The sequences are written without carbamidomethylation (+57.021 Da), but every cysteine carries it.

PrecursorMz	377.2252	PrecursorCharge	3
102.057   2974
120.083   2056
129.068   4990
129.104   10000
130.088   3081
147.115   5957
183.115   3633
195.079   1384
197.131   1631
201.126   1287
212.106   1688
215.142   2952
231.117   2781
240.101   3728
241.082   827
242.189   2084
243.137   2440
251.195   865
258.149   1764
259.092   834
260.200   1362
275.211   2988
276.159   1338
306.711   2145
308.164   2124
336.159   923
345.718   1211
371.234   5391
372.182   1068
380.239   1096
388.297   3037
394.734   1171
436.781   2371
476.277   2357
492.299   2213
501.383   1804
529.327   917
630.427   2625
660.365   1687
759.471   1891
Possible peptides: {"EQLEEIIKK": "confident"}
Mods: none
Chemical formula: C50H88N12O17
Theoretical neutral mass: 1128.6390 Da
Precursor error: +13.0 ppm
Matched intensity: 64%
Protein's organism: Carnobacterium divergens
Neutral mass: 1128.654 Da
Order not fixed by the main ion series: E1-Q2
Labelled peaks:
102.057   2974 [a1]
120.083   2056 [?]
129.068   4990 [?]
129.104   10000 [y1-H2O]
130.088   3081 [y1-NH3]
147.115   5957 [y1]
183.115   3633 [?]
195.079   1384 [?]
197.131   1631 [?]
201.126   1287 [?]
212.106   1688 [?]
215.142   2952 [internal LE-CO]
231.117   2781 [?]
240.101   3728 [b2-H2O]
241.082   827 [b2-NH3]
242.189   2084 [internal IK]
243.137   2440 [internal LE]
251.195   865 [y4²⁺]
258.149   1764 [?]
259.092   834 [?]
260.200   1362 [?]
275.211   2988 [y2]
276.159   1338 [?]
306.711   2145 [y5-H2O²⁺]
308.164   2124 [?]
336.159   923 [?]
345.718   1211 [?]
371.234   5391 [y6-H2O²⁺]
372.182   1068 [internal LEE]
380.239   1096 [y6²⁺]
388.297   3037 [y3]
394.734   1171 [?]
436.781   2371 [y7²⁺]
476.277   2357 [?]
492.299   2213 [y8-NH3²⁺]
501.383   1804 [y4]
529.327   917 [?]
630.427   2625 [y5]
660.365   1687 [?]
759.471   1891 [y6]

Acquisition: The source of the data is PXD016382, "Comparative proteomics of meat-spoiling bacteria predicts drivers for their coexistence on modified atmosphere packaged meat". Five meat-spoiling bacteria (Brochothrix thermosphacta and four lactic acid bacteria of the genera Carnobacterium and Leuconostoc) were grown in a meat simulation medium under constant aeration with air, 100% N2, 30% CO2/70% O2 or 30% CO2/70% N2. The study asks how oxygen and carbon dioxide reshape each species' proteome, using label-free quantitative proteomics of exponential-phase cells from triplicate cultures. Conditions of this sample: material: bacterial cells; medium: meat simulation medium; time: exponential growth phase. Proteolysis: trypsin. Precursors were fragmented using HCD; instrument: Q Exactive HF-X.